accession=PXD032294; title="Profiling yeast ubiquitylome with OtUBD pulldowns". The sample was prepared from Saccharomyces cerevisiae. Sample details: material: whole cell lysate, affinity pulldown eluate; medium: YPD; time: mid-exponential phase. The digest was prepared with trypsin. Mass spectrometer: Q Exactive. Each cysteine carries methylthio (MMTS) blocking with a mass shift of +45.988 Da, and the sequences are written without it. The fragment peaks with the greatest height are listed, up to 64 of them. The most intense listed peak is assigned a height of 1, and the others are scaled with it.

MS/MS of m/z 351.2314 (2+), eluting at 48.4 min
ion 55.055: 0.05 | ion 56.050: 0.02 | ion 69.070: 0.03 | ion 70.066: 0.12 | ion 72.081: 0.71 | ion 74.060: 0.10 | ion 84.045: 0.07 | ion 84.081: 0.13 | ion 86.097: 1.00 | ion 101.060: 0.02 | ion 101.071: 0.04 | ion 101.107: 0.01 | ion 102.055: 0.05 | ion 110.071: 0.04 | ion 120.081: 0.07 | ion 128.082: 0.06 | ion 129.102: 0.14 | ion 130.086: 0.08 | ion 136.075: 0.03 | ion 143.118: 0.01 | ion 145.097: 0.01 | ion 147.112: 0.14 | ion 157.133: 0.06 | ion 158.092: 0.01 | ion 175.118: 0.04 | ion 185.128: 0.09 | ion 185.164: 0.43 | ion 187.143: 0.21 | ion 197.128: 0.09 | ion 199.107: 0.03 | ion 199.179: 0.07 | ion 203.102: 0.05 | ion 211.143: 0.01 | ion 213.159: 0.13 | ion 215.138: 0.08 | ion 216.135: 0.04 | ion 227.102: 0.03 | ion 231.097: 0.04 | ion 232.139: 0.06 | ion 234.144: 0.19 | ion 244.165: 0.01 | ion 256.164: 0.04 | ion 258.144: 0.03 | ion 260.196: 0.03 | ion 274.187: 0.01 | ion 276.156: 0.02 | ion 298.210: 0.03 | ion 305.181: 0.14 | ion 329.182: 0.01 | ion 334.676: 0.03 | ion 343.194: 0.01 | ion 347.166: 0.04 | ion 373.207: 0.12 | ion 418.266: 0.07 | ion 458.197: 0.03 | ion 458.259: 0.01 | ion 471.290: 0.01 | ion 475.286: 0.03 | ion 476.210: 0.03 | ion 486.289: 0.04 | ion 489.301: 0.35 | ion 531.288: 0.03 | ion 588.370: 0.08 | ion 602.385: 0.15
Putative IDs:
#1 VLALASK, very high, 99%
Precursor mass error: -0.1 ppm
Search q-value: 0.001
Organism: Saccharomyces cerevisiae
Peak labels: y1 at 147.112, y2 at 234.144, y3 at 305.181, y4 at 418.266, y5 at 489.301, y6 at 602.385, b2 at 213.159, y1-H2O at 129.102, y1-NH3 at 130.086, y2-H2O at 216.135, y5-H2O at 471.290, a2 at 185.164, int LA-CO at 157.133, int LA at 185.128, int ALA at 256.164, int LAL at 298.210, int ALAS at 343.194, immonium V at 72.081, immonium K-NH3 at 84.081, immonium L/I at 86.097, immonium K at 101.107